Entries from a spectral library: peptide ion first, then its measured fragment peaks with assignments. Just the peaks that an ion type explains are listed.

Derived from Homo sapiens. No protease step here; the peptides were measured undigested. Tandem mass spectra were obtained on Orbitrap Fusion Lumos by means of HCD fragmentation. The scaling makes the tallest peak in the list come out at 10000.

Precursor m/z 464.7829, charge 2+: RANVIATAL
    (132.102,4644) "y1"
    (145.097,1383) "AT-CO internal"
    (155.082,1780) "AT-H2O internal"
    (173.092,2389) "AT internal"
    (203.139,4500) "y2"
    (277.674,2876) "b5++"
    (304.187,656) "y3"
    (313.193,1063) "b6++"
    (342.188,549) "b3"
    (354.711,3721) "b7-H2O++"
    (357.214,531) "y4-H2O"
    (363.717,800) "b7++"
    (413.262,897) "a4"
    (441.257,8901) "b4"
    (526.346,1656) "a5"
    (554.341,7861) "b5"
    (597.384,2202) "a6"
    (625.379,8662) "b6"
    (698.432,2905) "a7"
    (708.416,10000) "b7-H2O"
    (726.427,8164) "b7"
    (769.469,4053) "a8"
    (797.464,6821) "b8"
Conf.: near certain

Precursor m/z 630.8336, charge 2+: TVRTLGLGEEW
    (159.076,685) "GE-CO internal"
    (159.092,2108) "Imm-W"
    (173.128,1466) "a2"
    (187.071,1359) "GE internal"
    (201.123,955) "b2"
    (205.097,4153) "y1"
    (259.092,742) "EE internal"
    (316.130,5156) "y2-H2O"
    (334.139,650) "y2"
    (464.267,575) "b9++"
    (502.192,569) "y4-H2O"
    (571.358,1379) "b5"
    (628.378,1047) "b6"
    (713.468,1481) "a7"
    (741.461,4468) "b7"
    (798.485,2450) "b8"
    (899.533,2151) "a9"
    (927.526,7642) "b9"
    (1028.573,3096) "a10"
    (1056.568,10000) "b10"
    (1060.548,1400) "y9"
Conf.: near certain

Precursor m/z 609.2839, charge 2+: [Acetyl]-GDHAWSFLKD
    (110.071,1243) "Imm-H"
    (120.081,4265) "Imm-F"
    (242.186,1611) "LK internal"
    (245.113,1478) "y2-NH3"
    (262.140,7311) "y2"
    (324.131,1787) "a3"
    (352.125,4745) "b3"
    (375.224,964) "y3"
    (423.162,6778) "b4"
    (502.254,952) "y8++"
    (678.263,3966) "b6-H2O"
    (696.274,4721) "b6"
    (795.398,1473) "y6"
    (815.346,1330) "a7"
    (825.332,10000) "b7-H2O"
    (843.342,3951) "b7"
    (866.441,1589) "y7"
    (956.426,4721) "b8"
Conf.: near certain

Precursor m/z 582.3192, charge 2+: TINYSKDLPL
    (132.102,379) "y1"
    (136.076,1132) "Imm-Y"
    (187.144,10000) "a2"
    (215.139,2306) "b2"
    (216.134,352) "SK internal"
    (229.155,8052) "y2"
    (250.118,778) "NY-CO internal"
    (278.114,495) "NY internal"
    (329.182,933) "b3"
    (444.246,906) "SKDL internal"
    (585.362,377) "y5"
    (672.393,1196) "y6"
    (822.399,1053) "b7"
    (835.454,865) "y7"
    (907.487,473) "a8"
    (935.479,1396) "b8"
    (949.499,2615) "y8"
Conf.: near certain

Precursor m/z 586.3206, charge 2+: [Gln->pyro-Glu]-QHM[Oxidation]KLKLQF
    (120.081,4690) "Imm-F"
    (166.086,4454) "y1"
    (221.104,1710) "a2"
    (249.099,5043) "b2"
    (276.135,3860) "y2-H2O"
    (277.119,3442) "y2-NH3"
    (294.146,2022) "y2"
    (396.133,2753) "b3"
    (495.268,3229) "b8-NH3++"
    (503.779,2496) "b8++"
    (524.230,1602) "b4"
    (535.324,2092) "y4"
    (554.320,10000) "parent-CH4SO++"
    (573.314,1905) "b5-CH4SO"
    (577.806,1688) "parent-NH3++"
    (637.313,2179) "b5"
    (776.505,1662) "y6"
    (878.492,2324) "b7"
Conf.: near certain

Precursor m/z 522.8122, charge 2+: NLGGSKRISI
    (200.139,5352) "a2"
    (201.123,270) "y2-H2O"
    (219.134,281) "y2"
    (228.134,1746) "b2"
    (409.248,3024) "y8++"
    (465.790,2083) "y9++"
    (488.318,326) "y4"
    (513.806,299) "parent-H2O++"
    (514.299,1868) "parent-NH3++"
    (616.414,274) "y5"
    (703.445,487) "y6"
    (760.468,1209) "y7"
    (817.489,10000) "y8"
Conf.: near certain